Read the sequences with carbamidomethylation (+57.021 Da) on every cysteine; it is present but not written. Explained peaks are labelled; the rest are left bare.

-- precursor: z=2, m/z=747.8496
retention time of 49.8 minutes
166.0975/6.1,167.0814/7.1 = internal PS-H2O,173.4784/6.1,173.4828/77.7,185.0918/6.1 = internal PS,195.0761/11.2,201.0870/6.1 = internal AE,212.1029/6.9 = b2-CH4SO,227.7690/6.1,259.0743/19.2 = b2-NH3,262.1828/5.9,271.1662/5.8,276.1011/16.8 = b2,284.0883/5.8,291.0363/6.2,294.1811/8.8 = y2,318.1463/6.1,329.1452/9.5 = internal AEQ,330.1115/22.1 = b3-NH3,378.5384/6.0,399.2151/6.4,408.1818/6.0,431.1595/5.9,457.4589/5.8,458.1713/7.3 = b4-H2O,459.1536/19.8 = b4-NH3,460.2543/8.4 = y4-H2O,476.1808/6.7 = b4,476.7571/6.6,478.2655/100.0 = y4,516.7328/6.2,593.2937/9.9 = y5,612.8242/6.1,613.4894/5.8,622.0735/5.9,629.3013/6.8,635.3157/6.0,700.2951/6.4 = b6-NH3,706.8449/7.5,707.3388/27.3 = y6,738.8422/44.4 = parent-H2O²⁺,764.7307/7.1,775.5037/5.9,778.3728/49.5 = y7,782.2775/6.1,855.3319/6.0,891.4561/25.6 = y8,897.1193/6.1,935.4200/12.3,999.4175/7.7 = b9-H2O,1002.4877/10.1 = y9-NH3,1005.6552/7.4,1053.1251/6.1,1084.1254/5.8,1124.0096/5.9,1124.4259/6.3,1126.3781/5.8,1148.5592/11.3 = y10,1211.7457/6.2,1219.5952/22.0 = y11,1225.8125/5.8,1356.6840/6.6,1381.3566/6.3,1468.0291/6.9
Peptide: QM[Oxidation]AEQIANDPSFK
Conf.: high, 99%
Calculated monoisotopic mass: 1493.6820 Da
Precursor error: +1.7 ppm
Explained intensity: 58%
Cleavages seen: 9 of 12
From protein: STI1/HOP DP domain-containing protein (CHLRE_03g173350v5, A0A2K3DX75)
Position in protein: 34-46
Organism: Chlamydomonas reinhardtii
Precursor neutral mass: 1493.685 Da
Order not shown by the fragments: Q1-M2, P10-S11, F12-K13

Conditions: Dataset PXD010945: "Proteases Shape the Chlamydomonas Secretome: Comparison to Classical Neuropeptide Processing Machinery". Species sampled: Chlamydomonas reinhardtii. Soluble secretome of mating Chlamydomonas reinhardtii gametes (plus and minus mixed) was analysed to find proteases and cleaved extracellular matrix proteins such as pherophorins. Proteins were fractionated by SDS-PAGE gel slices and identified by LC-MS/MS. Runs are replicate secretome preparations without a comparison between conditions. Conditions of this sample: material: soluble secretome of mating gametes; extract: SDS-PAGE gel slice, tryptic digest. Proteolysis was carried out with trypsin. Measured on Orbitrap Fusion (HCD).